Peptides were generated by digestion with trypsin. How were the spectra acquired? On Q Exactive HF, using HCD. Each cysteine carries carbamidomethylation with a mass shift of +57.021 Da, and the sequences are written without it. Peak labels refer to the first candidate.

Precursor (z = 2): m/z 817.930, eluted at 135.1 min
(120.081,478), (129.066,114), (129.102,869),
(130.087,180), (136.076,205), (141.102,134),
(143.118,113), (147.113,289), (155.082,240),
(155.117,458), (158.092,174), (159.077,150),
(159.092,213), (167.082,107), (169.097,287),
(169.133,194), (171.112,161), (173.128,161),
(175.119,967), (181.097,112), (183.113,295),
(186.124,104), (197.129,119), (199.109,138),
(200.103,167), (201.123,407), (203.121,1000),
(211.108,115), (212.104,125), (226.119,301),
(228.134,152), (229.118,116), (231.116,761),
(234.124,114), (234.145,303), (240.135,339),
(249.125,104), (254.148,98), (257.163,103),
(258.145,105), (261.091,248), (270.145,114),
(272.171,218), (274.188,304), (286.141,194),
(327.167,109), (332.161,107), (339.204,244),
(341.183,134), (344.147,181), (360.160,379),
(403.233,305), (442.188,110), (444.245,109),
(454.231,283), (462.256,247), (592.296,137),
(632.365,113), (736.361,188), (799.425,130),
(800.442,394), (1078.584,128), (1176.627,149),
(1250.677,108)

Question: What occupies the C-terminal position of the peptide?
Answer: Lysine [K].

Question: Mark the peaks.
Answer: 147.113 = y(1) +K, 234.145 = y(2) +S, 462.256 = y(4) +DL, 632.365 = y(6) +AV, 1176.627 = y(12), 231.116 = b(2) +VM, 360.160 = b(3) +E, 129.102 = y(1)-H2O, 130.087 = y(1)-NH3, 444.245 = y(4)-H2O, 203.121 = a(2), 332.161 = a(3), 228.134 = int(VGA), 240.135 = int(PAA), 270.145 = int(TPA), 286.141 = int(EVG), 339.204 = int(PAAV), 341.183 = int(TPAA), 454.231 = int(PAAVD), 120.081 = imm(F)

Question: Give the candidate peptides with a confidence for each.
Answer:
* VMEVGAFTPAAVDLSK (99%)

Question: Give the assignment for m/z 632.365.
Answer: mz=632.365; ion=y(6); description=the last 6 residues (AVDLSK), charge 1+

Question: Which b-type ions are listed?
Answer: b2 and b3.

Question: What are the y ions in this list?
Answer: y1, y2, y4, y6 and y12.

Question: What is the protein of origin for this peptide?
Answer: Radial spoke protein 11 (PF25, Q27YU3), residues 102 to 117.